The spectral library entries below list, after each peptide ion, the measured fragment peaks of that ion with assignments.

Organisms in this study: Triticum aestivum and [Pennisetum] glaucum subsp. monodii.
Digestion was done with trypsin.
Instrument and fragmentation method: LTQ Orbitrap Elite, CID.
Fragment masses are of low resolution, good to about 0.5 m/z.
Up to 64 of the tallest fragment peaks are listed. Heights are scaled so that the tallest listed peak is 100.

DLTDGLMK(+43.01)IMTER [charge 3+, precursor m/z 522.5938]
201.2|22.9 (a(2)) / 229.1|14.8 (b(2)) / 283.3|5.7 / 304.3|10.1 (y(2)) / 325.4|14.5 (y(5)^2+) / 330.2|5.0 (b(3)) / 387.4|3.5 / 401.7|4.0 / 402.6|4.2 / 405.3|41.1 (y(3))
406.4|7.7 (y(3) M+1) / 409.2|4.6 / 411.1|10.1 (y(6)^2+) / 416.4|4.7 / 418.2|5.4 / 427.6|4.3 / 441.0|5.7 / 441.8|6.8 / 445.3|5.8 (b(4)) / 450.4|13.6 (b(8)-H2O^2+)
451.4|4.9 / 459.4|16.6 (b(8)^2+) / 467.5|4.2 / 476.5|29.2 (y(7)^2+) / 484.8|7.9 / 486.2|3.6 / 487.4|12.0 / 492.6|4.7 / 494.4|4.7 / 496.4|6.8
536.4|75.1 (y(4)) / 537.4|19.9 (y(4) M+1) / 558.7|5.3 / 597.4|8.3 (b(6)-H2O) / 598.4|4.2 (b(6)-H2O M+1) / 610.0|7.3 / 615.6|6.1 / 619.3|8.5 (y(10)^2+) / 631.5|4.3 (y(5)-H2O) / 632.6|3.5
647.9|7.4 / 648.6|4.6 / 649.5|46.8 (y(5)) / 650.7|9.8 (y(5) M+1) / 651.8|9.0 / 660.3|13.1 / 661.1|27.6 / 661.9|3.7 / 669.5|100.0 (y(11)^2+) / 670.2|33.0
728.6|6.4 / 745.6|4.3 / 746.7|7.7 / 747.4|4.5 / 803.7|3.9 / 820.5|7.6 (y(6)) / 882.9|4.6 / 899.7|6.7 / 900.6|7.1 / 917.6|18.5 (b(8))
918.8|6.7 / 934.5|3.5 / 1030.6|6.9 (b(9)) / 1031.8|4.0
Certainty: 0.90